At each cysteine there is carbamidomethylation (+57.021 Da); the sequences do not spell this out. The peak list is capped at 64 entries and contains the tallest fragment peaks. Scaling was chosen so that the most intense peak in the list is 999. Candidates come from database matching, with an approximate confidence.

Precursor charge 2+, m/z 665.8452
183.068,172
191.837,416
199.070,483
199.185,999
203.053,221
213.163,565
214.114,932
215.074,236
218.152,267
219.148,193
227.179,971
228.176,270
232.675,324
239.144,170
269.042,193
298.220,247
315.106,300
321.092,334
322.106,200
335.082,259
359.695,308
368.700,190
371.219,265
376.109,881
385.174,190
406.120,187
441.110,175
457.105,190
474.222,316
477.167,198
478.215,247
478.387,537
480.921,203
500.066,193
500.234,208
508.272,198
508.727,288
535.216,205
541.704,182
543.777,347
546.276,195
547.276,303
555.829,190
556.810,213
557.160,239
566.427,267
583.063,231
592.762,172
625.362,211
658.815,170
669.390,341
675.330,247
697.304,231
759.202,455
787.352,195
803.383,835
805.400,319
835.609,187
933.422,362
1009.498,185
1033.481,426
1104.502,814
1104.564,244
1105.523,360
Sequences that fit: {"LLATEQEDAAAAK": "90%"}
Modifications: none
Molecular formula: C56H95N15O22
Precursor error: -1.3 ppm
Intensity explained: 19%
Bonds covered: 5 of 12
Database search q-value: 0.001
Precursor neutral mass: 1329.676 Da
Order taken from the database: T4-E5, E7-A11, A12-K13
Peaks accounted for: 227.179: b2, 803.383: y8, 1104.502: y11, 1033.481: y10, 508.727: y10-17^2, 218.152: y2, 675.330: y7

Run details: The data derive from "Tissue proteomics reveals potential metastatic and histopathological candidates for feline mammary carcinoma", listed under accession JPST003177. Proteins were proteolysed with trypsin.